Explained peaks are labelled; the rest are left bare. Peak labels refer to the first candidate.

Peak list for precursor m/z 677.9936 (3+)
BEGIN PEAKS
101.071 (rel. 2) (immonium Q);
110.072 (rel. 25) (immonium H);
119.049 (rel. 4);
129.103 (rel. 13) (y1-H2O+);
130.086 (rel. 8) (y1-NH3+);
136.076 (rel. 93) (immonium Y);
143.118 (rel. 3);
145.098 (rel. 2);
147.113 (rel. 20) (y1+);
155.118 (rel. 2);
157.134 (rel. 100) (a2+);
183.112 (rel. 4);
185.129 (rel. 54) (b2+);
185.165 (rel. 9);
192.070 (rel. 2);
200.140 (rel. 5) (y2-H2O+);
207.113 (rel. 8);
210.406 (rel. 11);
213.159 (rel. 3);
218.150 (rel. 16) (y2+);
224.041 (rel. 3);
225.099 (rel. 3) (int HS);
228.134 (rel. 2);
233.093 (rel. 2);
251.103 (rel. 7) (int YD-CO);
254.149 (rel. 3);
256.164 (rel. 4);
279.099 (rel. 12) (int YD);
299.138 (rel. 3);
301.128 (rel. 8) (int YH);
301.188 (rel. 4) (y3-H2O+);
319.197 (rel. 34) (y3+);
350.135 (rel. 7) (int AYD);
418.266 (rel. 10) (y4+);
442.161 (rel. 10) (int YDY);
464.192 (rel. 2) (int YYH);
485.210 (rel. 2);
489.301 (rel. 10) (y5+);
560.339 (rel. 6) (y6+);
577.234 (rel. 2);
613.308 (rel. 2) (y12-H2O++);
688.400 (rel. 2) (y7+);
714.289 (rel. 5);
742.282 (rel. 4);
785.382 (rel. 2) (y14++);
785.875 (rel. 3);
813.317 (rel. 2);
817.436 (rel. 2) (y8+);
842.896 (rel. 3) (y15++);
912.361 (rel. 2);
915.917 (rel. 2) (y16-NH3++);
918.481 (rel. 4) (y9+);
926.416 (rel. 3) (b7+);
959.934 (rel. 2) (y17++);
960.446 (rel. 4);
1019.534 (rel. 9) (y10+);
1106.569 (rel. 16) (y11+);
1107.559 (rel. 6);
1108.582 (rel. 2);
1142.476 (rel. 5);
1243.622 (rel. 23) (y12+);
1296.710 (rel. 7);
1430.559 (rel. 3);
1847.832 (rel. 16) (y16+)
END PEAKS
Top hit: LAYDYYHSTTEQAAVTAK
Probability: 99%
Mods: none
Precursor error: +0.2 ppm
Matched intensity: 83%
Backbone bonds with an ion: 16 of 17
Source protein: Ribonuclease Z (rnz, P54548)
Protein's organism: Bacillus subtilis
Neutral mass: 2030.959 Da

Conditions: The specimen is from Bacillus subtilis subsp. subtilis str. 168. B. subtilis 168 cells crosslinked in cell with DSSO or untreated, lysed, native size-exclusion co-fractionation, trypsin digestion, C18 cleanup; label-free LC-MS/MS on Q Exactive HF with Ultimate 3000, 90 min gradient; MaxQuant peak lists. Experimental condition: strain: 168. For digestion, trypsin was used.